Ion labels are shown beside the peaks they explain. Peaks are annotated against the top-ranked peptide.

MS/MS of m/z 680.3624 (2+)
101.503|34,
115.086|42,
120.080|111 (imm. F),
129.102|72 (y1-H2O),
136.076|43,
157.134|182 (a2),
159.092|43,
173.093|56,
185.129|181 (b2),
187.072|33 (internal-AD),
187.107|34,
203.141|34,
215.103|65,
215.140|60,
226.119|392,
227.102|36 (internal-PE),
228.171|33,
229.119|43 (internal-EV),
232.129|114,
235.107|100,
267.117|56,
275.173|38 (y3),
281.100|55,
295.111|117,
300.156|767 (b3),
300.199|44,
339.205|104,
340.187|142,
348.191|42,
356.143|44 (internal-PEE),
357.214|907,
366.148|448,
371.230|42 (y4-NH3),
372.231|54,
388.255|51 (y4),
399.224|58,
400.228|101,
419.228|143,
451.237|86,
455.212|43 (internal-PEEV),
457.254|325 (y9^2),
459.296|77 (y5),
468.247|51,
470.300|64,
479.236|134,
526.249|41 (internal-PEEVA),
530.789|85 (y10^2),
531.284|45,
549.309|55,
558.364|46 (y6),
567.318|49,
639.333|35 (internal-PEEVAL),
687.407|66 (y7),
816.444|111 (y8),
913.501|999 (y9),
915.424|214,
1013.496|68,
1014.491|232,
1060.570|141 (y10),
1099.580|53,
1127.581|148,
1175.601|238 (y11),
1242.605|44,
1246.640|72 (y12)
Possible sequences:
- LADFPEEVALGAK (firm, 99%)
Chemical formula: C62H98N14O20
Theoretical neutral mass: 1358.7082 Da
Mass error: +1.5 ppm
Bond coverage: 10 of 12
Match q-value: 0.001

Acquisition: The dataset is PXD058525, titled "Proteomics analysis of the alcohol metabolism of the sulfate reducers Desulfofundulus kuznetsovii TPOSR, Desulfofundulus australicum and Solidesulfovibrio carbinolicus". The proteins had been digested by trypsin. The peptide ions were fragmented by HCD; the mass spectrometer was Orbitrap Exploris 480.